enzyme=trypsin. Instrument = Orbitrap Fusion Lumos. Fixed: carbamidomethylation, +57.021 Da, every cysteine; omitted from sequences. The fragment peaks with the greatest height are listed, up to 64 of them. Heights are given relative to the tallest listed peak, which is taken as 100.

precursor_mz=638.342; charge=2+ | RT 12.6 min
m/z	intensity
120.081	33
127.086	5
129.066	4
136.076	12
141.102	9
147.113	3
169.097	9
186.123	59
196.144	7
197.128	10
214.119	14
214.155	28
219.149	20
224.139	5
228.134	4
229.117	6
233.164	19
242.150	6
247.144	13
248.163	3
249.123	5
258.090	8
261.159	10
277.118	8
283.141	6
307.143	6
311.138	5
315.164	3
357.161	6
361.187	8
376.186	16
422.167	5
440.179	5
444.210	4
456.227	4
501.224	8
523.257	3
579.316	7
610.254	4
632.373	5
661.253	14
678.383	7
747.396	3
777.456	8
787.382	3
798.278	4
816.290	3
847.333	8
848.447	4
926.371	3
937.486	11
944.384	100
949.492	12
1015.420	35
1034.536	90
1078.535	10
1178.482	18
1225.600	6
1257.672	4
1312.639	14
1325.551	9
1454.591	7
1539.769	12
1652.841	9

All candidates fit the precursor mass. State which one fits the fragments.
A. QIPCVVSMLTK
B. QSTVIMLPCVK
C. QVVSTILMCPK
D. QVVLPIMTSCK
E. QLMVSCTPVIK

Best fit: A
Matches among the b and y ions: 8 for A, 2 for B, 3 for C, 4 for D and 3 for E.

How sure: 99%
Peak assignments:
147.113  y1
214.155  a2
224.139  b2-H2O
242.150  b2
248.163  y2
357.161  int. PCV
456.227  int. PCVV
579.316  y5
678.383  y6
777.456  y7
937.486  y8
1034.536  y9
Probably mixed in: NVFVEFYAPWCGHCK/3 at m/z 638.62, with b2 214.119, y2 307.143, b3 361.187, y4 501.224, y5 661.253, y6 847.333, y7 944.384, y8 1015.420, y9 1178.482, y10 1325.551, y11 1454.591